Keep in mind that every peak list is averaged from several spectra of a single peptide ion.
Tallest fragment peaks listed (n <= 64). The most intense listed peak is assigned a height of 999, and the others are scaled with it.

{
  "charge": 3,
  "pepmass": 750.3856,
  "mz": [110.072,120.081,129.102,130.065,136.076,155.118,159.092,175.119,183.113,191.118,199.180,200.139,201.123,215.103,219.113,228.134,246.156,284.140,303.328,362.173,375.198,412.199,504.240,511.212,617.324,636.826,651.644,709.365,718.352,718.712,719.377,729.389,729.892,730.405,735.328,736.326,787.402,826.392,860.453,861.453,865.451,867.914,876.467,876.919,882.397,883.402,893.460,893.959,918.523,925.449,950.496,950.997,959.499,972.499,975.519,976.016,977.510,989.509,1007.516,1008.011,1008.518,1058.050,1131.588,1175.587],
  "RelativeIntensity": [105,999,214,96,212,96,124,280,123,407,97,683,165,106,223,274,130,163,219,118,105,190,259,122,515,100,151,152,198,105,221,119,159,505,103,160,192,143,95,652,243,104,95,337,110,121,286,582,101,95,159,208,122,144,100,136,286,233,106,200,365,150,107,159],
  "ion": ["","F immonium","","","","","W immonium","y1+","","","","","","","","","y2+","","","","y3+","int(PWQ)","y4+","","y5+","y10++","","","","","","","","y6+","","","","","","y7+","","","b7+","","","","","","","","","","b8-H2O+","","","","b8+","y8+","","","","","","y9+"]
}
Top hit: KLFWTAETPWQMLIEEAR, firm
PTMs: none; Chemical formula: C105H157N25O28S; Calculated monoisotopic mass: 2248.1351 Da; Matched intensity: 35%; Source protein: L-fuculokinase (fucK, P11553); Residues: 313-330; Order taken from the database: K1-E7

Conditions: The sample is from Escherichia coli. Ions fragmented via HCD.